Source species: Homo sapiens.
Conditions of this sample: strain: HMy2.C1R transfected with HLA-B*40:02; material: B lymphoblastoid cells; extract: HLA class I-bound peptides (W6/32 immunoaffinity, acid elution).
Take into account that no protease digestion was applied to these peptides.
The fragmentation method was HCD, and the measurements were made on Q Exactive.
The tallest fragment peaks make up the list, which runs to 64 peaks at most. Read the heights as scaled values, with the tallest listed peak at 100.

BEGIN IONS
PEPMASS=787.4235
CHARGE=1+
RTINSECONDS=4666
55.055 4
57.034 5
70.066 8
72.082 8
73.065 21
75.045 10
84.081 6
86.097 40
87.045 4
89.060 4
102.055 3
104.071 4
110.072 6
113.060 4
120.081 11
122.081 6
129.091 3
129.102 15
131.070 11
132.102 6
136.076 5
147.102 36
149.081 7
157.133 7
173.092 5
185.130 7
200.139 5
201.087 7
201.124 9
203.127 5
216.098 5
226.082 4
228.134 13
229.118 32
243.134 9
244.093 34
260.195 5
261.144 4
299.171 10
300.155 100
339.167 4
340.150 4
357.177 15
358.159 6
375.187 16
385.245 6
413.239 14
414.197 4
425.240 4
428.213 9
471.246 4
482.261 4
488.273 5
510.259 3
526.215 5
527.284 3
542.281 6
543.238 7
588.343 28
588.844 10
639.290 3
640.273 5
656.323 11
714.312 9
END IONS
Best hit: DIAINEL
Confidence: 75%
Not ruled out: ALDINEL (confidence 15%)
Measured neutral mass: 786.416 Da
Peak assignments (best match):
132.10 → y1
261.14 → y2
375.19 → y3
488.27 → y4
229.12 → b2
300.16 → b3
413.24 → b4
527.28 → b5
656.32 → b6
243.13 → y2-H2O
357.18 → y3-H2O
471.25 → y4-NH3
542.28 → y5-NH3
510.26 → b5-NH3
201.12 → a2
385.25 → a4
299.17 → internal-AIN
428.21 → internal-AINE
86.10 → Imm-L/I
102.06 → Imm-E